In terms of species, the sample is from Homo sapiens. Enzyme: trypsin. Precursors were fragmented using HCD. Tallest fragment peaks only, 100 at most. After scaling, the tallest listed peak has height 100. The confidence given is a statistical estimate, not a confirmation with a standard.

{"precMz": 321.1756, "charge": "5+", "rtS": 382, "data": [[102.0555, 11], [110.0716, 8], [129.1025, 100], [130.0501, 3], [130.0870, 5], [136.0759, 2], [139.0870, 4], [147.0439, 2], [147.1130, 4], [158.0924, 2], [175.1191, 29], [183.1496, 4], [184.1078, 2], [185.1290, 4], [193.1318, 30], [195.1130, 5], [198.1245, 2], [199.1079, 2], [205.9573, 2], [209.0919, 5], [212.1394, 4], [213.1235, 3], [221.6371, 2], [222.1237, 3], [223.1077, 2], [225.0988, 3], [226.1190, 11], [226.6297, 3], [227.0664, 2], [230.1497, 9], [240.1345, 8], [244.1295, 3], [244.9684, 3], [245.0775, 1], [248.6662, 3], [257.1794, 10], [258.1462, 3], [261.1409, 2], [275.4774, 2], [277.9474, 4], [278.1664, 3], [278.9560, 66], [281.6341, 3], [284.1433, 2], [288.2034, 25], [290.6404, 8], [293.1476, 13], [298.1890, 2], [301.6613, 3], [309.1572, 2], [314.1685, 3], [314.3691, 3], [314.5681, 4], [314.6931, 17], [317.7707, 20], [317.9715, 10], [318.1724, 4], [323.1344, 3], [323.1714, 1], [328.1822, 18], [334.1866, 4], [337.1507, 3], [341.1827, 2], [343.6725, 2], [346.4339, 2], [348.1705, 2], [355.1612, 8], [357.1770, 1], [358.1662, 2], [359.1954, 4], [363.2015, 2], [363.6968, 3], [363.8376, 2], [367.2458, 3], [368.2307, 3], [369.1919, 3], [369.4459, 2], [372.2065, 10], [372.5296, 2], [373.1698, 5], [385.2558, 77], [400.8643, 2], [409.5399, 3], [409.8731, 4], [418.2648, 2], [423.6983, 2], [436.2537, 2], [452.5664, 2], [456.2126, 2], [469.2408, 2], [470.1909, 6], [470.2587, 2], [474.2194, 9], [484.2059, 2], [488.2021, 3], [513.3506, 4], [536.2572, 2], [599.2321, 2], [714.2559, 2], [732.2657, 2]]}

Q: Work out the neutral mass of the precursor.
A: Using (m/z − 1.00728) × 5, the mass is 1600.842 Da.

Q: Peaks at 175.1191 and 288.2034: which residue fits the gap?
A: Delta = 113.0843; match: leucine or isoleucine (L/I) (residue mass 113.0841).

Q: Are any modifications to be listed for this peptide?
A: No modifications to list.

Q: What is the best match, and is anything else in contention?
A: KTKEDEKDDKPIR
Confidence: confident
Alternatives: none close

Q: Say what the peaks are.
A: {"385.2558": "y3", "193.1318": "y3 2+", "175.1191": "y1", "288.2034": "y2", "317.7707": "p-NH3 5+", "314.6931": "y5 2+", "293.1476": "b5-NH3 2+", "102.0555": "immonium E", "257.1794": "y4 2+", "317.9715": "p-NH3 5+ 13C", "372.2065": "y6 2+", "230.1497": "b2", "474.2194": "internal TKED", "355.1612": "internal KED-H2O", "373.1698": "internal KED", "318.1724": "p-NH3 5+ 13C2", "334.1866": "y8 3+", "359.1954": "internal TKE", "513.3506": "y4", "212.1394": "b2-H2O", "213.1235": "b2-NH3", "367.2458": "y3-H2O", "248.6662": "y4-NH3 2+", "488.2021": "internal DEKD", "368.2307": "y3-NH3", "301.6613": "b5 2+", "363.6968": "y6-NH3 2+", "436.2537": "y7 2+", "341.1827": "internal DKP", "456.2126": "internal DDKP", "470.2587": "b4-NH3", "536.2572": "b9-H2O 2+", "363.2015": "y6-H2O 2+", "363.8376": "b9 3+", "372.5296": "y9 3+", "158.0924": "y1-NH3", "357.1770": "b6-H2O 2+"}

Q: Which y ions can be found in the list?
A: y1, y2, y3, y4, y5, y6, y7, y8 and y9.

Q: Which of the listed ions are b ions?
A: b2, b5 and b9.

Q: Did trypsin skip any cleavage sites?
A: The peptide has 3, after K1, K3 and K7.

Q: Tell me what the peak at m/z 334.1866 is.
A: m/z 334.1866 represents y8 3+, namely the last 8 residues (EKDDKPIR), charge 3+.